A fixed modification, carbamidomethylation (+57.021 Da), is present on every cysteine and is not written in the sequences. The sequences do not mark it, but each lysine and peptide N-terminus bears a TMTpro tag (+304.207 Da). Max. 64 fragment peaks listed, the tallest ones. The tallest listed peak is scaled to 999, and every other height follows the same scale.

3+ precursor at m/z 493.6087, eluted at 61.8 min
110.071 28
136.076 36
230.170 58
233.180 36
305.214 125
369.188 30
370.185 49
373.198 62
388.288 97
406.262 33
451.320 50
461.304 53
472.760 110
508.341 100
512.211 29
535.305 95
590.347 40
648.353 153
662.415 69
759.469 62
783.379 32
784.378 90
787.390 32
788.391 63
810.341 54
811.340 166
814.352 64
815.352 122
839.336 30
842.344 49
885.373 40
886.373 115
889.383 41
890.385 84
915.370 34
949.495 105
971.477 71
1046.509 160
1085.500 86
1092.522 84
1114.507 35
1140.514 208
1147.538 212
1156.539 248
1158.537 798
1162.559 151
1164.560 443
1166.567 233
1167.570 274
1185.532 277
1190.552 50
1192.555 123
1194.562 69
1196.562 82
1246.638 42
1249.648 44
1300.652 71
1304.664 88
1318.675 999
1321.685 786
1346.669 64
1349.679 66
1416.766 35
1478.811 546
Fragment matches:
intact tag	305.214
b(1)	406.262
y(1)	451.320
y(5)^2	472.760
y(2)	508.341
b(2)	535.305
b(5)	971.477
prec	1478.811
Best hit: TEWLDGK plus a sodium ion in place of a proton (+21.982 Da), site not determined (30%); alternatively none of these (70%)

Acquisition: Organism of origin: Rattus norvegicus. Sample details: material: hippocampus; time: aged (70 weeks old at start); tmt mix: ethanol gavage and water gavage rats; fraction: 3. The digesting enzyme was trypsin. Acquisition was done on Q Exactive HF.